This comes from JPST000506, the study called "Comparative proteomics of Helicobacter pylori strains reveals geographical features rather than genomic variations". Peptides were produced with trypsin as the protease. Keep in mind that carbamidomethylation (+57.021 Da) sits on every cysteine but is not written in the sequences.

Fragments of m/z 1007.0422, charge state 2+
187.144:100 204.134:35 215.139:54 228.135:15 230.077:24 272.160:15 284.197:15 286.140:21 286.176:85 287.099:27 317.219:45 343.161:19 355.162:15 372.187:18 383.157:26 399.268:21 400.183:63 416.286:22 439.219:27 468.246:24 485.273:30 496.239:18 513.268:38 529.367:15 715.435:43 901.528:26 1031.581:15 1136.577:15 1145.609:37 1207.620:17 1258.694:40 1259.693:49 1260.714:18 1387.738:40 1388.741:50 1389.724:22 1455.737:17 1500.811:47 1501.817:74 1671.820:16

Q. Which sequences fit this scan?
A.
  INDGILELDESVGELVLGK [high, 99%]

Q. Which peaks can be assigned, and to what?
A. 204.134 is y2, 317.219 is y3, 416.286 is y4, 529.367 is y5, 715.435 is y7, 901.528 is y9, 1145.609 is y11, 1258.694 is y12, 1387.738 is y13, 1500.811 is y14, 228.135 is b2, 343.161 is b3, 400.183 is b4, 513.268 is b5, 399.268 is y4-NH3, 383.157 is b4-NH3, 496.239 is b5-NH3, 372.187 is a4, 485.273 is a5, 230.077 is int ND, 284.197 is int GIL, 286.140 is int DGI, 287.099 is int NDG, 1259.693 is y12 iso1, 1388.741 is y13 iso1, 1501.817 is y14 iso1

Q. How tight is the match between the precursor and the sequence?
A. The error is +1.0 ppm, given a calculated m/z of 1007.0412.

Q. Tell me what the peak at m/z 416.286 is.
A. m/z 416.286, ion y4, the last 4 residues (VLGK), charge 1+.